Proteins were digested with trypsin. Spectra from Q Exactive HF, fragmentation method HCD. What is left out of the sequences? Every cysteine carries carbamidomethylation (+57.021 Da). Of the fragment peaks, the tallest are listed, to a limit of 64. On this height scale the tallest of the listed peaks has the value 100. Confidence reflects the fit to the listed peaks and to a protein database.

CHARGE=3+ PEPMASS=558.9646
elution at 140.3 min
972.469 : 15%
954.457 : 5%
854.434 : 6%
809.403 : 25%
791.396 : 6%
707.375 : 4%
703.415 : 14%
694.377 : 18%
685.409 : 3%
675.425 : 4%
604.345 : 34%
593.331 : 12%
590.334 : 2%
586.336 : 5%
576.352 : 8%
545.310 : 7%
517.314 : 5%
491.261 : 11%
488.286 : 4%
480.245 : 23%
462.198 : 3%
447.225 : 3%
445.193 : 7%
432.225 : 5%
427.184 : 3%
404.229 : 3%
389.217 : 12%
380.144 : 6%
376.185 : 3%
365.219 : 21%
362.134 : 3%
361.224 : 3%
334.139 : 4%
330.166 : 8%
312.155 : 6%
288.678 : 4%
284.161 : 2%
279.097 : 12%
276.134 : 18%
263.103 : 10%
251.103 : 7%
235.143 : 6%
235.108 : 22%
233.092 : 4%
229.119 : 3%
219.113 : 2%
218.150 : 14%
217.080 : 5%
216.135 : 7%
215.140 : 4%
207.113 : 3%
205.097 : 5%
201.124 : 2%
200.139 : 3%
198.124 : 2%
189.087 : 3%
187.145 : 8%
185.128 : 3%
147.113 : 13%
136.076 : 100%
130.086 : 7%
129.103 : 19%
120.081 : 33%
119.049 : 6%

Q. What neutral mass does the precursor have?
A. 1673.872 Da [(m/z − 1.00728) × 3].

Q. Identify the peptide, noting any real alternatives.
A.
* SKGFALVYDTIDFAK: very strong

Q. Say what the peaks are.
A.
147.11  y1
218.15  y2
365.22  y3
480.25  y4
593.33  y5
694.38  y6
809.40  y7
972.47  y8
216.14  b2
491.26  b5
604.35  b6
703.42  b7
129.10  y1-H2O
130.09  y1-NH3
200.14  y2-H2O
201.12  y2-NH3
791.40  y7-H2O
954.46  y8-H2O
198.12  b2-H2O
586.34  b6-H2O
685.41  b7-H2O
576.35  a6
185.13  int. AL
187.15  int. TI-CO
189.09  int. DT-CO
205.10  int. GF
215.14  int. TI
217.08  int. DT
219.11  int. FA
229.12  int. ID
235.11  int. DF-CO
251.10  int. YD-CO
263.10  int. DF
276.13  int. GFA
279.10  int. YD
312.16  int. DTI-H2O
330.17  int. DTI
334.14  int. DFA
362.13  int. YDT-H2O
376.19  int. IDF
380.14  int. YDT
389.22  int. GFAL
404.23  int. KGFA
445.19  int. DTID
447.23  int. IDFA
120.08  F immonium
136.08  Y immonium

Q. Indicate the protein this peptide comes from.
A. Small ribosomal subunit protein eS24 (rps-24, Q1XFY9, Caenorhabditis elegans), residues 69 to 83.

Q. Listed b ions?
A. b2, b5, b6 and b7.